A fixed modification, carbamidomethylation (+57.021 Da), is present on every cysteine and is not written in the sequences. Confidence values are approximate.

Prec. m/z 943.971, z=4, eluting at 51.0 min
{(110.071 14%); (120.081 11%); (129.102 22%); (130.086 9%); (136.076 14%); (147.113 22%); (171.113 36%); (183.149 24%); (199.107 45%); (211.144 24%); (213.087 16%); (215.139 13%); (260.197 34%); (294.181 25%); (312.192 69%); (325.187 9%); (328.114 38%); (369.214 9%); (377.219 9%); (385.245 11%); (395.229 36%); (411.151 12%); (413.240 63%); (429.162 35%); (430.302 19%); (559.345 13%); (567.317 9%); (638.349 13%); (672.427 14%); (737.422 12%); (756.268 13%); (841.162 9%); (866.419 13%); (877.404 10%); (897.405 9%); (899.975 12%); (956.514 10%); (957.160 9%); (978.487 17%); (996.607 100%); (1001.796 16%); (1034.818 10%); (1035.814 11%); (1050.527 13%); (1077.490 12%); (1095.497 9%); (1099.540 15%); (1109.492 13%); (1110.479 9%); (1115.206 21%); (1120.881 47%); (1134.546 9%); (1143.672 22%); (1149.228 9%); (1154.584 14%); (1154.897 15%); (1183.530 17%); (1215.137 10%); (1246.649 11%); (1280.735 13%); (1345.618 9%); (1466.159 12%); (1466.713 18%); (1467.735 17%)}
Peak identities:
  147.113 y1
  260.197 y2
  430.302 y4
  559.345 y5
  672.427 y6
  996.607 y9
  1143.672 y10
  1280.735 y11
  899.975 y15^2
  956.514 y16^2
  1246.649 y21^2
  1120.881 y29^3
  199.107 b2
  312.192 b3
  413.240 b4
  877.404 b23^3
  129.102 y1-H2O
  130.086 y1-NH3
  294.181 b3-H2O
  395.229 b4-H2O
  171.113 a2
  385.245 a4
  183.149 internal PI-CO
  211.144 internal PI
  213.087 internal PD
  215.139 internal IT
  325.187 internal PQV
  328.114 internal PDD
  429.162 internal TPDD
  567.317 internal PQVIE
  638.349 internal PQVIEA
  110.071 imm. H
  120.081 imm. F
Top candidate: TPITPDDTPDDIADKEHILEM(ox)EHFPQVIEAVLK, fairly confident, 90%
Modifications: oxidation on M21 | Formula: C167H262N40O57S | Backbone bonds with an ion: 14 of 32 | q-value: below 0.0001 | Source protein: Phosphoribosylglycinamide formyltransferase (purN, A0A246EX91) | Position in protein: 155-187 | Species: Prevotella intermedia | Observed mass: 3771.855 Da | Order not shown by the fragments: T1-P2, P5-I12, A13-H17, L19-E22, P25-V27, A30-V31

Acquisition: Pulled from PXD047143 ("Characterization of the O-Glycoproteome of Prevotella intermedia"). Organism of origin: Prevotella intermedia ATCC 25611 = DSM 20706. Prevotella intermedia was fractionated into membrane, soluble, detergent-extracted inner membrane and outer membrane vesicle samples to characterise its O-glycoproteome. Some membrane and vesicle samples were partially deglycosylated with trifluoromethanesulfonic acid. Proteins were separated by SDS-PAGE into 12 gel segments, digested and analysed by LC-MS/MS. Recorded for this sample: strain: ATCC 25611. The proteins underwent trypsin digestion. The peptides were measured on Orbitrap Fusion Lumos.